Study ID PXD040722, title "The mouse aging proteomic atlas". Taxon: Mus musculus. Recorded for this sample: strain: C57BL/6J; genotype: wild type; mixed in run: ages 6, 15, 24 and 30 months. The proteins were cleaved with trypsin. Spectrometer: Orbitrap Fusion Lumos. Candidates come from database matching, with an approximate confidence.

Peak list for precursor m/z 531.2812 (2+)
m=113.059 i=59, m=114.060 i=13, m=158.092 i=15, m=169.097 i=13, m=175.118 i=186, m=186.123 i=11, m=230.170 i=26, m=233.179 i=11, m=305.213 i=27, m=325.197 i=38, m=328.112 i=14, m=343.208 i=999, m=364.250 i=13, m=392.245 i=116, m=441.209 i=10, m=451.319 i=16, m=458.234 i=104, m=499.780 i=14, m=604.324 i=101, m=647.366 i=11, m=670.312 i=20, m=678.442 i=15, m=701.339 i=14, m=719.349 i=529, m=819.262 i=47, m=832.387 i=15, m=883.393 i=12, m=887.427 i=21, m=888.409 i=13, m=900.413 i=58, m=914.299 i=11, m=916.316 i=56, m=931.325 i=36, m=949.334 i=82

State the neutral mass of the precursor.
Multiplying (m/z − 1.00728) by 2 gives a neutral mass of 1060.548 Da.

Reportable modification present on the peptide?
Yes. To report: a TMTpro tag on the N-terminus.

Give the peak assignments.
175.118 y1 | 343.208 y3 | 458.234 y4 | 670.312 y6 | 392.245 b1 | 604.324 b3 | 719.349 b4 | 158.092 y1-NH3 | 325.197 y3-H2O | 441.209 y4-NH3 | 701.339 b4-H2O | 364.250 a1 | 169.097 PA internal | 328.112 PDD internal | 305.213 whole tag

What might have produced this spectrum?
[TMTpro]-SPDDPAR 0.98

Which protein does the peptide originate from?
Beta-enolase (Eno3, P21550), residues 263 to 269.

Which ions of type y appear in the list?
y1, y3, y4 and y6.

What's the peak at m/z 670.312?
m/z 670.312, ion y6, the last 6 residues (PDDPAR), charge 1+.

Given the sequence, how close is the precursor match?
We calculate m/z 531.2810, so the error is +0.4 ppm.